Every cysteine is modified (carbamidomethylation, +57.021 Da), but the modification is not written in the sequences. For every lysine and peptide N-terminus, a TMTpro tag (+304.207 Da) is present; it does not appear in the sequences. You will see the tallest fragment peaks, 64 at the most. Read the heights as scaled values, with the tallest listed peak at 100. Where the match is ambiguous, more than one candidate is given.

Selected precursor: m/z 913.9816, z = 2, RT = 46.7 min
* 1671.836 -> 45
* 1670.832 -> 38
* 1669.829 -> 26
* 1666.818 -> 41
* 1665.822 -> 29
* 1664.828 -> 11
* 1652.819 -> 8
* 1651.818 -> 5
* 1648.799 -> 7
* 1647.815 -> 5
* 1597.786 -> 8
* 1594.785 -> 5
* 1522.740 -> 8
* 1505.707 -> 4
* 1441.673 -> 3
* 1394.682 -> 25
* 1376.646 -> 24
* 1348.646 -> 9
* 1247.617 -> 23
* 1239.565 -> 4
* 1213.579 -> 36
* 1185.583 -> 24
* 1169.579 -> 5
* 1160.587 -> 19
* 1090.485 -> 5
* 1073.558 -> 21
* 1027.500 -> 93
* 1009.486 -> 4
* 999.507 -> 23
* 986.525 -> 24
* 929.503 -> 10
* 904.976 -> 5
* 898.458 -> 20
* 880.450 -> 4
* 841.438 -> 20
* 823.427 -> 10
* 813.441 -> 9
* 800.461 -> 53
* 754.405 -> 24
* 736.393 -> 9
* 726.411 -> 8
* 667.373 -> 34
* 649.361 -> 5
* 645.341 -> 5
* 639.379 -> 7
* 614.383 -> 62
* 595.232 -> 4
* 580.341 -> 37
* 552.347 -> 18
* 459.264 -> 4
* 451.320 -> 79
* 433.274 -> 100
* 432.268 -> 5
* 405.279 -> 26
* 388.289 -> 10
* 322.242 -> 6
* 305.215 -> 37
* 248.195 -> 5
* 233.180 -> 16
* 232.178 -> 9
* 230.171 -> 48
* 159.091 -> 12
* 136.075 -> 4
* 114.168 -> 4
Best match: QFSSSGEWYK (prob. 99%)
Theoretical neutral mass: 1825.9496 Da; Precursor mass error: -0.5 ppm; Backbone bonds with an ion: 9 of 9; Protein match: Pre-mRNA-splicing factor SLU7 (SLU7, O95391); Protein positions: 94-103; Taxon: Homo sapiens; Order taken from the database: none
Marked peaks:
b1+ 433.274
b7+ 1027.500
y1+ 451.320
y2+ 614.383
y3+ 800.461
tag ion 305.215
b2+ 580.341
b8+ 1213.579
b3+ 667.373
a1+ 405.279
y9+ 1394.682
y5+ 986.525
a8+ 1185.583
b4+ 754.405
b9+ 1376.646
a7+ 999.507
y8+ 1247.617
y6+ 1073.558
b6+ 898.458
b5+ 841.438
y7+ 1160.587
a2+ 552.347
imm. W 159.091
y4+ 929.503
b5-H2O+ 823.427
a9+ 1348.646
b4-H2O+ 736.393
a5+ 813.441
a4+ 726.411
a3+ 639.379
b3-H2O+ 649.361
parent-H2O++ 904.976
b6-H2O+ 880.450
b7-H2O+ 1009.486
imm. Y 136.075

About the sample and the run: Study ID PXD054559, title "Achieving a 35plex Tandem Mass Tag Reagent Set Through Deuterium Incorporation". Organism(s): Homo sapiens. The sample: material: cells. Cleavage enzyme: trypsin. The experiment used HCD for fragmentation.